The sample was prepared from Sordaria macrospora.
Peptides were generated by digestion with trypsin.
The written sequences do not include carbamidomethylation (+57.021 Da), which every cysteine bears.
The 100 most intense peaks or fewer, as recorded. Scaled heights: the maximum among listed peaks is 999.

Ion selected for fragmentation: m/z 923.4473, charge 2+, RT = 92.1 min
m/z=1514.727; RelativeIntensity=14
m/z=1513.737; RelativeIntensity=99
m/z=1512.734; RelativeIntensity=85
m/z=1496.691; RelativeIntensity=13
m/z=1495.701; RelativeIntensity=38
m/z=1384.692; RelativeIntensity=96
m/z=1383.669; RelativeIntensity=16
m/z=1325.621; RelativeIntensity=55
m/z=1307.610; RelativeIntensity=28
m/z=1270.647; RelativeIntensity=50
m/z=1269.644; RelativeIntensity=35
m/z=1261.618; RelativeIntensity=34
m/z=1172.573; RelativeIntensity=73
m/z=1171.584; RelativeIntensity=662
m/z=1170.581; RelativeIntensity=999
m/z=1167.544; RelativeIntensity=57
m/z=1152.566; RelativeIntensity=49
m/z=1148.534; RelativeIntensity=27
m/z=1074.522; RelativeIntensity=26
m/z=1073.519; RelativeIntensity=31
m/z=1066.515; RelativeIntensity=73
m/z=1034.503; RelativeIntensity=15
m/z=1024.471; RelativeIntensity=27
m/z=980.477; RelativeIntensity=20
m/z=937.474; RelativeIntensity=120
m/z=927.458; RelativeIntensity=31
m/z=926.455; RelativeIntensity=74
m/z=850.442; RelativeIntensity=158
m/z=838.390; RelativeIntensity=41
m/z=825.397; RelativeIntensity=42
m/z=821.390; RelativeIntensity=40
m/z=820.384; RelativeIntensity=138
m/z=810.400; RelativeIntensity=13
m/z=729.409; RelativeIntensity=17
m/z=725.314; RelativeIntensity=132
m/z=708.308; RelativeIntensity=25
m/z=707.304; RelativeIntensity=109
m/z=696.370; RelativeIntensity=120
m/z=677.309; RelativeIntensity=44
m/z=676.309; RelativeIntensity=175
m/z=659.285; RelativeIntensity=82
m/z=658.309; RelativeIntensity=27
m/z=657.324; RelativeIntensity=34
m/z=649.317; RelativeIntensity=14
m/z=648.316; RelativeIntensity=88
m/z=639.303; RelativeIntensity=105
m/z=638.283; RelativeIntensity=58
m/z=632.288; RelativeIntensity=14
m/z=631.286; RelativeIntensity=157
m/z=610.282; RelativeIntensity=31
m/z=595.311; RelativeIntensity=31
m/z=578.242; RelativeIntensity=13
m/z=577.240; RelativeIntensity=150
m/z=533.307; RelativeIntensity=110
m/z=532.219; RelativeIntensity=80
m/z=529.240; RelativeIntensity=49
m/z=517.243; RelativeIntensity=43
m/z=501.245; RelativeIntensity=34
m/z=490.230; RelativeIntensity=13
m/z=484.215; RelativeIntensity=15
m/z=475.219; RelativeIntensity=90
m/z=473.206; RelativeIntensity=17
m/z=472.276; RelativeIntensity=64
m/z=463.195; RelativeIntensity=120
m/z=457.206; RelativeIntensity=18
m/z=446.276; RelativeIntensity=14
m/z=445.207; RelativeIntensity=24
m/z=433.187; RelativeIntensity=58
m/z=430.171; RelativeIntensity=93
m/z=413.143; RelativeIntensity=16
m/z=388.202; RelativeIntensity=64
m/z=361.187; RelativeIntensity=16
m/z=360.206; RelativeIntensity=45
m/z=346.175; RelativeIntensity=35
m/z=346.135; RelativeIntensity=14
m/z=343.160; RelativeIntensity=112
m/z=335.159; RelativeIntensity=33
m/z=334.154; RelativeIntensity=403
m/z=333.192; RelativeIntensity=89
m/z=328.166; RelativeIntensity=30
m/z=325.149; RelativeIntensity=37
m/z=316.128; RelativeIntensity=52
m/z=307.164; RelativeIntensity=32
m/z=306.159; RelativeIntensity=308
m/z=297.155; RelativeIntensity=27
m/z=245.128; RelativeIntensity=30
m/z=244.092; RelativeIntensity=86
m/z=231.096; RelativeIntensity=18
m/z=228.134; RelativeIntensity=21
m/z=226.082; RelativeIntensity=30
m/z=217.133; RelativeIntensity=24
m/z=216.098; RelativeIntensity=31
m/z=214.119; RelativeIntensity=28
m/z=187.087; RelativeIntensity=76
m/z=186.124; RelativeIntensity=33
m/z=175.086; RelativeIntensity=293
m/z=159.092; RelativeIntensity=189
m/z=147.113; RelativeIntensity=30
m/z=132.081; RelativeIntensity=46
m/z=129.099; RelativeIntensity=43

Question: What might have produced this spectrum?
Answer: FWENVPFTEYSIWK
Estimated probability: 99%

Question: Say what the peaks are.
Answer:
| m/z | ion |
|---|---|
| 147.113 | y1 |
| 159.092 | imm. W |
| 186.124 | internal-NV-CO |
| 214.119 | internal-NV |
| 216.098 | internal-EN-CO |
| 217.133 | internal-PF-CO |
| 226.082 | internal-EN-H2O |
| 231.096 | internal-TE |
| 244.092 | internal-EN |
| 245.128 | internal-PF |
| 306.159 | a2 |
| 307.164 | a2 iso1 |
| 316.128 | internal-WE |
| 325.149 | internal-ENV-H2O |
| 328.166 | internal-PFT-H2O |
| 333.192 | y2 |
| 334.154 | b2 |
| 335.159 | b2 iso1 |
| 343.160 | internal-ENV |
| 346.175 | internal-PFT |
| 430.171 | internal-WEN |
| 446.276 | y3 |
| 463.195 | b3 |
| 475.219 | internal-PFTE |
| 529.240 | internal-WENV |
| 533.307 | y4 |
| 577.240 | b4 |
| 578.242 | b4 iso1 |
| 638.283 | internal-PFTEY |
| 648.316 | a5 |
| 649.317 | a5 iso1 |
| 659.285 | b5-NH3 |
| 676.309 | b5 |
| 677.309 | b5 iso1 |
| 696.370 | y5 |
| 725.314 | internal-PFTEYS |
| 926.455 | y7 |
| 927.458 | y7 iso1 |
| 1073.519 | y8 |
| 1074.522 | y8 iso1 |
| 1152.566 | y9-H2O |
| 1170.581 | y9 |
| 1171.584 | y9 iso1 |
| 1269.644 | y10 |
| 1270.647 | y10 iso1 |
| 1495.701 | b12-H2O |
| 1512.734 | y12 |
| 1513.737 | y12 iso1 |

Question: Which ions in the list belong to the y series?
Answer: y1, y2, y3, y4, y5, y7, y8, y9, y10 and y12.

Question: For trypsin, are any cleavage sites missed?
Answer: No, none.

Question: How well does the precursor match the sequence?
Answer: Expected m/z 923.4460; deviation +1.4 ppm.